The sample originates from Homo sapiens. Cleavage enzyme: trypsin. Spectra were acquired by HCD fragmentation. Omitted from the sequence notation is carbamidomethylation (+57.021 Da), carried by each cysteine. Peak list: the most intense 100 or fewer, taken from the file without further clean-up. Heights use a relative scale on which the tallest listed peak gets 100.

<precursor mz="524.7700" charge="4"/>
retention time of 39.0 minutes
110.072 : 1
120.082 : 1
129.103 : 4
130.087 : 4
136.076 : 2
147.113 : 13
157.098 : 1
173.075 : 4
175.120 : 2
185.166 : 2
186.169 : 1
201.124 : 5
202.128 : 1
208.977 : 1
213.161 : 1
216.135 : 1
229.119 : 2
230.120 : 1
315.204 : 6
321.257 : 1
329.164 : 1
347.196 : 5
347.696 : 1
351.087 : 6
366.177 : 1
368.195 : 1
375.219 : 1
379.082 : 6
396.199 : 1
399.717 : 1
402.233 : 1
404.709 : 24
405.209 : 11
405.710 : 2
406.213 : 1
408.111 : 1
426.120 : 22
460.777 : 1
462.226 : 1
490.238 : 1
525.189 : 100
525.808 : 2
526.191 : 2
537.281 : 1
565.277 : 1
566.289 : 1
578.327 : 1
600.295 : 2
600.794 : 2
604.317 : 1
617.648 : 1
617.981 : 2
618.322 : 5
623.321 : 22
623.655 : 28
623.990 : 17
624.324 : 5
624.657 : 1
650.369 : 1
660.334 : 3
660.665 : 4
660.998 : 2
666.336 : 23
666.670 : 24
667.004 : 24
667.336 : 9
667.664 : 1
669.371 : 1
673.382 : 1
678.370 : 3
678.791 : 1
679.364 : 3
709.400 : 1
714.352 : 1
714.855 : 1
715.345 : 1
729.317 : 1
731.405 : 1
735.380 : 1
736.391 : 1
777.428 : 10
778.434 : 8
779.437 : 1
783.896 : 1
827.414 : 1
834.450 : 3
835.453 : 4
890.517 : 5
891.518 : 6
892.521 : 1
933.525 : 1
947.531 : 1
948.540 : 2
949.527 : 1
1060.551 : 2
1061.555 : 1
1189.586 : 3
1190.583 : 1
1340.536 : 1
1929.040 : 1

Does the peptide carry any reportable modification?
None to report.

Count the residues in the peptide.
The peptide has 17 residues.

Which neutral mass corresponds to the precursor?
2095.051 Da, calculated as (m/z − 1.00728) × 4.

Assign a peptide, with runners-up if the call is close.
VEGNLRVEYLDDRNTFR
Chance of being right: 99%

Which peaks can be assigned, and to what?
120.082 immonium F
136.076 immonium Y
175.120 y1+
201.124 a2+
202.128 a2+ 13C
229.119 b2+
347.196 y5++
347.696 y5++ 13C
396.199 y6-NH3++
404.709 y6++
405.209 y6++ 13C
405.710 y6++ 13C2
406.213 y6++ 13C3
462.226 y7++
537.281 y4+
600.295 y9++
600.794 y9++ 13C
604.317 y14+++
623.321 y15+++
623.655 y15+++ 13C
623.990 y15+++ 13C2
624.324 y15+++ 13C3
666.336 y16+++
666.670 y16+++ 13C
667.004 y16+++ 13C2
667.336 y16+++ 13C3
669.371 b6+
714.352 y11++
714.855 y11++ 13C
783.896 y12-NH3++
1060.551 b9+
1061.555 b9+ 13C

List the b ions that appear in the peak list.
b2, b6 and b9.

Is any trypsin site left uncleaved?
Missed after R6 and R13; count 2.